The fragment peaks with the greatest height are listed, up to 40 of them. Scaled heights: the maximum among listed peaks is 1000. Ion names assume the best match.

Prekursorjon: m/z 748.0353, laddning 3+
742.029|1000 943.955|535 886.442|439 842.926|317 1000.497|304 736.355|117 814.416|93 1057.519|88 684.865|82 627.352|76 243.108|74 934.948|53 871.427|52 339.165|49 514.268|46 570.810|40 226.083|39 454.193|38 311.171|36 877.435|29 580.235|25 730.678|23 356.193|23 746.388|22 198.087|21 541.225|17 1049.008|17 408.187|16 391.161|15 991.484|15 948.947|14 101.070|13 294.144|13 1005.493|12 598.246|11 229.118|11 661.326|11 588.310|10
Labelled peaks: 588.310 is y5, 871.427 is y8 +PGE, 514.268 is y9^2 +R, 570.810 is y10^2 +L, 627.352 is y11^2 +I, 684.865 is y12^2 +D, 814.416 is y14^2 +MQ, 842.926 is y15^2 +G, 886.442 is y16^2 +S, 943.955 is y17^2 +D, 1000.497 is y18^2 +L, 1057.519 is y19^2 +N, 243.108 is b2 +QN, 356.193 is b3 +L, 877.435 is y16-H2O^2, 934.948 is y17-H2O^2, 991.484 is y18-H2O^2, 1049.008 is y19-NH3^2, 226.083 is b2-NH3, 339.165 is b3-NH3, 454.193 is b4-NH3, 541.225 is b5-NH3, 598.246 is b6-NH3, 101.070 is a1, 742.029 is precursor-H2O^3, 229.118 is int LD
Match: QNLDSGMQDILRPGETQPSR (99%)
Mods: none | Chemical formula: C91H152N30O34S | Calculated monoisotopic mass: 2241.0808 Da | Mass error: +1.5 ppm | Explained intensity: 91% | Cleavages seen: 12 of 19 | Observed mass: 2241.084 Da

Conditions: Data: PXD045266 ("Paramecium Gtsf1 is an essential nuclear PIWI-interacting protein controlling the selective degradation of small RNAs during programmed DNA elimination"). Species: Paramecium triaurelia. Conditions of this sample: strain: 51; material: whole cells; time: about 1.5 h before onset of autogamy; extract: anti-FLAG immunoprecipitation. Protease: trypsin. Mass spectrometer used: LTQ Orbitrap Elite.